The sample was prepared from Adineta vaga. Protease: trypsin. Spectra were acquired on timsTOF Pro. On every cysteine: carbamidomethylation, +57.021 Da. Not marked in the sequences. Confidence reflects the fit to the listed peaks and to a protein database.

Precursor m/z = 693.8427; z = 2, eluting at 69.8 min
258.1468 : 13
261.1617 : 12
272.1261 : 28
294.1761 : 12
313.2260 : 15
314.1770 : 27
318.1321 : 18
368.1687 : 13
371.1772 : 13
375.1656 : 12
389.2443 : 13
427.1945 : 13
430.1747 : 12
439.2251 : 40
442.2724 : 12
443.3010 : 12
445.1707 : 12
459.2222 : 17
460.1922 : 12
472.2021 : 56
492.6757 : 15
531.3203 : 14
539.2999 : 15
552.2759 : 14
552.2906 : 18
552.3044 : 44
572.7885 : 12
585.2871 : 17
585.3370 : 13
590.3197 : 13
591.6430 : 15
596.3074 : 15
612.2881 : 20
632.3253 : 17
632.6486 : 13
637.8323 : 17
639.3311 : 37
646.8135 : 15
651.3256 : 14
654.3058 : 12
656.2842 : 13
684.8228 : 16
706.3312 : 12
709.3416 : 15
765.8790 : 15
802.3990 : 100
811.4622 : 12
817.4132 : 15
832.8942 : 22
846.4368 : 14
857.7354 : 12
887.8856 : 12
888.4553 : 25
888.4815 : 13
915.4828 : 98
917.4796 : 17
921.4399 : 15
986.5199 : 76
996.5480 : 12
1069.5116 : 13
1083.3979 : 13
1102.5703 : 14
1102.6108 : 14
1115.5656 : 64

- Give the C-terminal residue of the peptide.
  Lysine, written K.

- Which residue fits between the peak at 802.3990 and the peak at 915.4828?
  Between the peaks lies a gap of 113.0838, matching leucine or isoleucine (L/I), for which the residue mass is 113.0841.

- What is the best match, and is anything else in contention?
  1. DGVEALYSLYEK (0.99)

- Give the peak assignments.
  y2-H2O+ at 258.1468; b3+ at 272.1261; y3+ at 439.2251; b5+ at 472.2021; y4+ at 552.3044; b6+ at 585.2871; y5+ at 639.3311; y6+ at 802.3990; y7+ at 915.4828; y8+ at 986.5199; y9+ at 1115.5656

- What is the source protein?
  Enoyl reductase (ER) domain-containing protein (XAT740_LOCUS22781, A0A814V0V2, Adineta ricciae), residues 350 to 361 (not unique: other genes encoding it, 13).